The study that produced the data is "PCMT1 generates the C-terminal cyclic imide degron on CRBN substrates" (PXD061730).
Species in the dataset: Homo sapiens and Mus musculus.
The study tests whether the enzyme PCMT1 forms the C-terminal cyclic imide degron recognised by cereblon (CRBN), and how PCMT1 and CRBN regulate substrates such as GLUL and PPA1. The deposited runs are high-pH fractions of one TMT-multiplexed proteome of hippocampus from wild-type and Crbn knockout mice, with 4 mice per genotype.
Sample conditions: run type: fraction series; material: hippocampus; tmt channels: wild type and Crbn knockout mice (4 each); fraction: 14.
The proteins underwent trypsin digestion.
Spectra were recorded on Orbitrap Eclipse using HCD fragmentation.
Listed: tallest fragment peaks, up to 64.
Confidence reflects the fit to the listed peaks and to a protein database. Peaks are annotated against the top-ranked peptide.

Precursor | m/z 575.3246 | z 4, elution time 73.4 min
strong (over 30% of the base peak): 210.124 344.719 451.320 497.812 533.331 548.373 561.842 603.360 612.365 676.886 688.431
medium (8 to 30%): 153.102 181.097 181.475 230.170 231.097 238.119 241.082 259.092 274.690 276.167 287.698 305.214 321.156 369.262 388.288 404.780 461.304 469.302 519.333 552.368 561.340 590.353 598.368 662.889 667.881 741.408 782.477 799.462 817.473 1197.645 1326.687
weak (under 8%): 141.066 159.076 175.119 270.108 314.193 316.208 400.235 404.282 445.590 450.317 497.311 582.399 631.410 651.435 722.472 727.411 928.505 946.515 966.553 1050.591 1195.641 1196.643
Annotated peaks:
451.320 y1 +K[TMTpro]
548.373 y2 +P
274.690 y2^2
631.410 y3 +T[Dehydrated]
316.208 y3^2
688.431 y4 +G
344.719 y4^2
817.473 y5 +E
946.515 y6 +E
369.262 b1^2 +[TMTpro]-K[TMTpro]
404.780 b2^2 +A
469.302 b3^2 +E
497.812 b4^2 +G
533.331 b5^2 +A
561.842 b6^2 +G
612.365 b7^2 +T
676.886 b8^2 +E
741.408 b9^2 +E
799.462 y5-H2O
400.235 y5-H2O^2
928.505 y6-H2O
603.360 b7-H2O^2
667.881 b8-H2O^2
141.066 internal GT[Dehydrated]
153.102 internal T[Dehydrated]P-CO
159.076 internal GT
181.097 internal T[Dehydrated]P
231.097 internal TE
238.119 internal GT[Dehydrated]P
241.082 internal EE-H2O
259.092 internal EE
270.108 internal EGT[Dehydrated]
305.214 tag ion
Top hit: [TMTpro]-K[TMTpro]AEGAGTEEEGT[Dehydrated]PK[TMTpro]
Chance of being right: 0.90
Molecular formula: C81[13C]21H167N19[15N]6O33; Calculated monoisotopic mass: 2297.2685 Da; Intensity explained: 71%; Bonds covered: 13 of 13; Source protein: Brain acid soluble protein 1 (Basp1, Q91XV3); Order not fixed by the main ion series: none